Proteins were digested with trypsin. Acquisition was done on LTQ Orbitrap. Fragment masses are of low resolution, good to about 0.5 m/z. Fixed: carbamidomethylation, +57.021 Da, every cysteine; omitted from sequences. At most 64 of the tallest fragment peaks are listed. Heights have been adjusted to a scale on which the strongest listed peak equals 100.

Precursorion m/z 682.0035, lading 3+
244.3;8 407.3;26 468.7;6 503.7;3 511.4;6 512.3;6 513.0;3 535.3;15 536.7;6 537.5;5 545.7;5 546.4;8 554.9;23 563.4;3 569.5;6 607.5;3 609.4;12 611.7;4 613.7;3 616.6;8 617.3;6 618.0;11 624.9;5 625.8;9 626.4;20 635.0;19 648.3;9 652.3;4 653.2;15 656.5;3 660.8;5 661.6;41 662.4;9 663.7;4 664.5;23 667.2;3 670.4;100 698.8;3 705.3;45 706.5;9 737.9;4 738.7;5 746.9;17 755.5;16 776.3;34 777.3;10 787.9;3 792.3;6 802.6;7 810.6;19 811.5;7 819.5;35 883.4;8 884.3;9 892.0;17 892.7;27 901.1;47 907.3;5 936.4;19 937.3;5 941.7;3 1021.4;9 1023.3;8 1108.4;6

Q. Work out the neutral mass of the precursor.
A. Multiplying (m/z − 1.00728) by 3 gives a neutral mass of 2042.989 Da.

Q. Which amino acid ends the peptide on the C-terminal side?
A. Lysine, symbol K.

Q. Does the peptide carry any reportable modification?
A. No modifications to list.

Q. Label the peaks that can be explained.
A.
y3 +YPK: 407.3
y4 +Q: 535.3
y5 +L: 648.3
y6 +G: 705.3
y7 +A: 776.3
y8 +C: 936.4
y8(2+): 468.7
y9 +S: 1023.3
b7: 792.3
b8 +D: 907.3
b9 +N: 1021.4
b9(2+): 511.4
b10 +S: 1108.4
b10(2+): 554.9
b11(2+) +C: 635.0
b12(2+) +A: 670.4
b13(2+) +G: 698.8
b14(2+) +L: 755.5
b15(2+) +Q: 819.5
b16(2+) +Y: 901.1
b10-H2O(2+): 545.7
b11-H2O(2+): 625.8
b16-H2O(2+): 892.0
b12-H2O(2+) or b12-NH3(2+): 661.6
y6 13C: 706.5
y7 13C: 777.3
y8 13C: 937.3

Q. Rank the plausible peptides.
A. {"VTHINLNDNSCAGLQYPK": "confident, 99%"}